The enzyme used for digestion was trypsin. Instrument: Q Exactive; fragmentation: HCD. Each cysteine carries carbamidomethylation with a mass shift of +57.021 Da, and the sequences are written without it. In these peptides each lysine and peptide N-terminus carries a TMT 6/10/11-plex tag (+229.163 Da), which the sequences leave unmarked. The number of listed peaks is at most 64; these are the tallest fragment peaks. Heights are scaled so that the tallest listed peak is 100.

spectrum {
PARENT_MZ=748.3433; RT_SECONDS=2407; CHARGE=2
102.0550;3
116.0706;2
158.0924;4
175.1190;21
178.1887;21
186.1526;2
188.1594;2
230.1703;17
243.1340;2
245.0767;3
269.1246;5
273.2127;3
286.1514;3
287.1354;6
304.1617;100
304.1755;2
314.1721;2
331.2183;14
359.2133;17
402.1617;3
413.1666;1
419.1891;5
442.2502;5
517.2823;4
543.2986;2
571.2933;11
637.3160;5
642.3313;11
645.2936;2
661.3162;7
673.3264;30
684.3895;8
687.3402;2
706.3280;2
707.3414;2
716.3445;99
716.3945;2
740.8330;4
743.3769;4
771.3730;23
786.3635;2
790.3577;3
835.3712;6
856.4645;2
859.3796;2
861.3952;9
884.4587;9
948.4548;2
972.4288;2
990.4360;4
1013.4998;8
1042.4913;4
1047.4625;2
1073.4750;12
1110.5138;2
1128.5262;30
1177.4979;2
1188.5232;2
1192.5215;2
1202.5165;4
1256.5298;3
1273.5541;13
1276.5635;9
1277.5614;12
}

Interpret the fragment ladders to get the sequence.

Neutral mass 1494.672 Da (precursor m/z 748.3433, 2+).

y ladder from the C-terminus, baseline water + proton = 19.018:
y1 175.1190: +156.1012 = R
y2 304.1617: +129.0427 = E
y3 419.1891: +115.0274 = D
y5 661.3162: +242.1271 = a gap (could be E + L/I, in either order)
y6 790.3577: +129.0415 = E
y7 861.3952: +71.0375 = A
y8 990.4360: +129.0408 = E
How far from the last y ion to MH+? 505.24 = a gap (could be E + M(+15.99), after taking off the terminal +229.16, in either order)

b series from the N-terminal end, starting value H+ (1.007):
b1 359.2133: +358.2060 = E with the terminal +229.16
b ion 706.3280: +347.1147 = residues left unassigned
b ion 835.3712: +129.0432 = E
b ion 948.4548: +113.0836 = L/I
b ion 1192.5215: +244.0667 = a gap (could be D + E, in either order)
Going from the last b ion to the whole peptide (MH+ minus water): 285.15 = a gap (could be E + R, or V + W, in either order)

The complement of y 990.4360 lies 147.04 from b 359.2133: M(+15.99)
The complement of y 419.1891 lies 129.04 from b 948.4548: E

The peptide assignment is EM[Oxidation]EAELEDER, for which the calculated mass is 1494.671 Da. The steps do not tell L from I, so the letters chosen there are not shown by the ladders.

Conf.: high, 99%
Annotation:
* 304.1617 = y2
* 716.3445 = precursor-CH4SO++
* 1128.5262 = b8-CH4SO
* 771.3730 = b5-CH4SO
* 175.1190 = y1
* 359.2133 = b1
* 230.1703 = whole tag
* 331.2183 = a1
* 1073.4750 = y9-CH4SO
* 571.2933 = b3-CH4SO
* 642.3313 = b4-CH4SO
* 884.4587 = b6-CH4SO
* 861.3952 = y7
* 1013.4998 = b7-CH4SO
* 661.3162 = y5
* 287.1354 = y2-NH3
* 835.3712 = b5
* 419.1891 = y3
* 442.2502 = b2-CH4SO
* 158.0924 = y1-NH3
* 990.4360 = y8
* 286.1514 = y2-H2O
* 102.0550 = imm(E)
* 790.3577 = y6
* 402.1617 = y3-NH3
* 1192.5215 = b8
* 972.4288 = y8-H2O
* 948.4548 = b6
* 706.3280 = b4
* 314.1721 = int AEL